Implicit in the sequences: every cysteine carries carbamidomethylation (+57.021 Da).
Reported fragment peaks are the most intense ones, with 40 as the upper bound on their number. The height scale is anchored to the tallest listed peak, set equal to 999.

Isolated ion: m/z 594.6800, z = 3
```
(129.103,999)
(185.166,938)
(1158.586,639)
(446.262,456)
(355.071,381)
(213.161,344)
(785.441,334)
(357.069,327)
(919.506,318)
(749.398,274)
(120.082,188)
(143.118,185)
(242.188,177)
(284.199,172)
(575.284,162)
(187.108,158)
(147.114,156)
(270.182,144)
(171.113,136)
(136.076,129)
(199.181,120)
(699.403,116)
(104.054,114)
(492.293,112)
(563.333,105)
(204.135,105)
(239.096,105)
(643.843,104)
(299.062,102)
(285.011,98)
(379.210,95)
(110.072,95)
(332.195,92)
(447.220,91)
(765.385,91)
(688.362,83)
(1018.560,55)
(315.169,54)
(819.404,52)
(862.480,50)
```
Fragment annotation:
129.10 → y1-H2O
185.17 → a2
1158.59 → y10
213.16 → b2
785.44 → y14²⁺
143.12 → int(LG-CO)
242.19 → a3
284.20 → int(LGL)
575.28 → y5
187.11 → y2-NH3
147.11 → y1
270.18 → b3
171.11 → int(LG)
104.05 → Imm-M
204.14 → y2
643.84 → y11²⁺
332.20 → y3
447.22 → y4
688.36 → y6
315.17 → y3-NH3
819.40 → y7
Rank 1: VLGLIKPLEMLQDQGK
Chance of being right: 99%
Matched intensity: 62%
Backbone bonds with an ion: 11 of 15
Protein: Mixed lineage kinase domain-like protein (MLKL, Q8NB16)
Position in protein: 35-50
Observed mass: 1781.018 Da
Stretches of unproven order: V1-L2, P7-E9

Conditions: Organism: Homo sapiens. Recorded for this sample: strain: HMEC; material: cell line. Digestion was done with trypsin. Note that fragmentation was by HCD.